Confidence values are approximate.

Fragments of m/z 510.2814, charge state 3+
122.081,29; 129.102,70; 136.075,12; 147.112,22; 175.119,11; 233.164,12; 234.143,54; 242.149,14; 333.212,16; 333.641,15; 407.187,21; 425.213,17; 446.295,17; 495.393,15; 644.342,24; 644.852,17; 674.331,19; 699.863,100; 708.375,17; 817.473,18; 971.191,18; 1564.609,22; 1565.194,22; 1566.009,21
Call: IQNNIENKELVSK - 99%
Modified residues: none | Elemental formula: C65H113N19O23 | Theoretical neutral mass: 1527.8257 Da | Precursor error: -2.2 ppm | Explained intensity: 58% | Bond coverage: 7 of 12 | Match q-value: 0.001 | Protein: Ankyrin repeat-containing protein (SS50377_13897, V6LQD7) | Taxon: Spironucleus salmonicida | Measured neutral mass: 1527.822 Da | Stretches of unproven order: N3-E6, N7-E9
Labelled peaks:
y1-18 129.102
y1 147.112
y2 234.143
b2 242.149
y3 333.212
y4 446.295
y11^2 644.342
y12-17^2 699.863
y12^2 708.375
y7 817.473

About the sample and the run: Derived from Spironucleus salmonicida. Digestion enzyme: trypsin. These spectra were measured on Orbitrap Fusion Lumos.